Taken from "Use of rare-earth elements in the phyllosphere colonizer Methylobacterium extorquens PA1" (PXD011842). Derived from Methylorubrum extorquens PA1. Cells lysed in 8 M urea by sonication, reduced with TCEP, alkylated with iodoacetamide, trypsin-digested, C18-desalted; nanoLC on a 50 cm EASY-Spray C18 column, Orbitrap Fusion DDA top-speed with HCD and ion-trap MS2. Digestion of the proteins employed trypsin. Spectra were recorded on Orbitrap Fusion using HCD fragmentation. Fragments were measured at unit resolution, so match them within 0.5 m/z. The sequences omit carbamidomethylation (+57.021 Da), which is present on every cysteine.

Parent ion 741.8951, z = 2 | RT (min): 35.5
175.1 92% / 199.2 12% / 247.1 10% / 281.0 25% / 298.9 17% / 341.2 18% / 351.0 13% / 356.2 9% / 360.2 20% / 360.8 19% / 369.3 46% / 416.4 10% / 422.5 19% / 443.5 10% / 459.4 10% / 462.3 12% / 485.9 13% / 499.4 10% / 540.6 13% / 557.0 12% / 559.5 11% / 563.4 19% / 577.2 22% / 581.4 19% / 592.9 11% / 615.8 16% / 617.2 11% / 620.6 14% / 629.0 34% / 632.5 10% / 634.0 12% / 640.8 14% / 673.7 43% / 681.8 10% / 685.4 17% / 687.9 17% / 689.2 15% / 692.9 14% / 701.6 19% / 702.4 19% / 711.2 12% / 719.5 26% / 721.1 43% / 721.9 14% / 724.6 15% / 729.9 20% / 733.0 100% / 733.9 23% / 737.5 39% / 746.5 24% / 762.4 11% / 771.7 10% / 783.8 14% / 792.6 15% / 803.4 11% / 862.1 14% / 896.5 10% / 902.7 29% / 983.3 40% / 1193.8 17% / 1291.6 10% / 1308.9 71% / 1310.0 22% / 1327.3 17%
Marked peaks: 175.1 y_1 | 199.2 a_2 | 369.3 y_6++ | 443.5 b_4-H2O | 563.4 y_5-H2O | 581.4 y_5 | 629.0 y_11++ | 719.5 y_6-H2O | 733.0 prec-H2O++ | 737.5 y_6 | 746.5 b_7 | 902.7 b_8 | 1193.8 b_11 | 1308.9 b_12 | 1310.0 b_12 13C
Peptide matches:
#1 LISFVADRPGHDR - 99%
PTMs: none; Chemical formula: C65H103N21O19; Intensity explained: 42%; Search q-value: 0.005; Order not shown by the fragments: S3-D7, P9-H11